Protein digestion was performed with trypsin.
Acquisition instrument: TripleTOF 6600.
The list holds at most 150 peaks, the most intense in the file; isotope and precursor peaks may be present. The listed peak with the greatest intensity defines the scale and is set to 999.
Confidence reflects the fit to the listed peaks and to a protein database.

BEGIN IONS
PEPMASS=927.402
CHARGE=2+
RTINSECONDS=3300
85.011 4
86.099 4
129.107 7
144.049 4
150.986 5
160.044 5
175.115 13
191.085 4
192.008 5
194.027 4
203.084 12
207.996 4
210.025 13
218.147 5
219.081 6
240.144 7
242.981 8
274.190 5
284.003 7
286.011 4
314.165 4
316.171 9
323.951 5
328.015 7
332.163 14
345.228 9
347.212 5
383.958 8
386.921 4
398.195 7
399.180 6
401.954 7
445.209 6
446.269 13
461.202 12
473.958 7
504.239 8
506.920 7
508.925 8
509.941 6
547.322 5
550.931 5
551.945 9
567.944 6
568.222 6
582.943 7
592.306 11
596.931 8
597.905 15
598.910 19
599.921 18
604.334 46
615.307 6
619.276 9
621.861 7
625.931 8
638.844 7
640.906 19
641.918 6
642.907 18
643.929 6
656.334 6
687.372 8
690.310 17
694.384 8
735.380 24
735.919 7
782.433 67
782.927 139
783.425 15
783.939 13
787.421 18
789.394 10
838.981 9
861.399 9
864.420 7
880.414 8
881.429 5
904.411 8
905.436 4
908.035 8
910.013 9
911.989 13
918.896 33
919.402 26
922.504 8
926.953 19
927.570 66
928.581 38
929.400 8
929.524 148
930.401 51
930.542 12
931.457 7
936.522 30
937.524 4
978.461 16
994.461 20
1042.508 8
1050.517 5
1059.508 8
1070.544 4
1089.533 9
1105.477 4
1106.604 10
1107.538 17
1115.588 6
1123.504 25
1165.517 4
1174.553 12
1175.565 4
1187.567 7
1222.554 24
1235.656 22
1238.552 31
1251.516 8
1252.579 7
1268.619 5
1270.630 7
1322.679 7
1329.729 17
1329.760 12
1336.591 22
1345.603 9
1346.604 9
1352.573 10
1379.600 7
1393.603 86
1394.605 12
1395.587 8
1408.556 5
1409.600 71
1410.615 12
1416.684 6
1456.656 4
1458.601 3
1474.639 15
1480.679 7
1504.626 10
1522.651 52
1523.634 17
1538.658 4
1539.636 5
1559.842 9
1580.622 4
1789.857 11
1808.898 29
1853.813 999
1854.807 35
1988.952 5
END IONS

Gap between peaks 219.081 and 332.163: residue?
The match is leucine or isoleucine (L/I): gap 113.082, residue mass 113.084.

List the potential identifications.
* M[Oxidation]ALEGNDENEMGTTAVR, 99%

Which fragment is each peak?
y13+ = 1393.60, y14+ = 1522.65, y6+ = 604.33, p-NH3++ = 918.90, p-NH3++ 13C = 919.40, y11+ = 1222.55, y7+ = 735.38, y12+ = 1336.59, y9+ = 978.46, b3+ = 332.16, y4+ = 446.27, b4+ = 461.20, y13+ 13C = 1394.61, y14-H2O+ = 1504.63, y3+ = 345.23, y8+ = 864.42, b2+ = 219.08, b13+ = 1408.56, y2+ = 274.19, y5+ = 547.32, b15+ = 1580.62, immonium L/I = 86.10, a2+ = 191.09

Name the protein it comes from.
Elongation factor Tu (tuf1, A0A120G351), residues 177 to 193.

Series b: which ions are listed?
b2, b3, b4, b13 and b15.

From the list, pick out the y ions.
y2, y3, y4, y5, y6, y7, y8, y9, y11, y12, y13 and y14.